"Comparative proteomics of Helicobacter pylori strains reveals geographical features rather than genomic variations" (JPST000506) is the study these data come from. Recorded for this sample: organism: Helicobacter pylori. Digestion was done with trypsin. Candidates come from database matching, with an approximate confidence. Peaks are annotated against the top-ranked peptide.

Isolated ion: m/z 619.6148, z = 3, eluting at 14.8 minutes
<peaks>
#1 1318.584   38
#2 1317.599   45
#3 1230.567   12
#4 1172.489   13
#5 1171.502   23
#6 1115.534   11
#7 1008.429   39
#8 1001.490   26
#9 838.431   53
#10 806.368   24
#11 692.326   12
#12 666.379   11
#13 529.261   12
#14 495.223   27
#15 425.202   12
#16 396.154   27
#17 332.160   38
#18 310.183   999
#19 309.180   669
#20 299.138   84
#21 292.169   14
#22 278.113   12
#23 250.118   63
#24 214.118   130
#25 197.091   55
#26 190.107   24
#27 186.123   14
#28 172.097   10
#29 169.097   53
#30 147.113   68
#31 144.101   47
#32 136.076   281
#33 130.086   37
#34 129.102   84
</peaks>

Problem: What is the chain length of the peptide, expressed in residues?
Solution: It contains 15 residues.

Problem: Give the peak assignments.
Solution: y_1 at 147.113, y_3 at 425.202, y_5 at 666.379, y_7 at 838.431, y_8 at 1001.490, y_9 at 1115.534, y_10 at 1230.567, y_11 at 1317.599, b_2 at 214.118, y_1-H2O at 129.102, y_1-NH3 at 130.086, b_2-NH3 at 197.091, a_2 at 186.123, Y immonium at 136.076

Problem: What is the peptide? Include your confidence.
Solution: VNYYSDNYGDKLDYK (confident, 99%)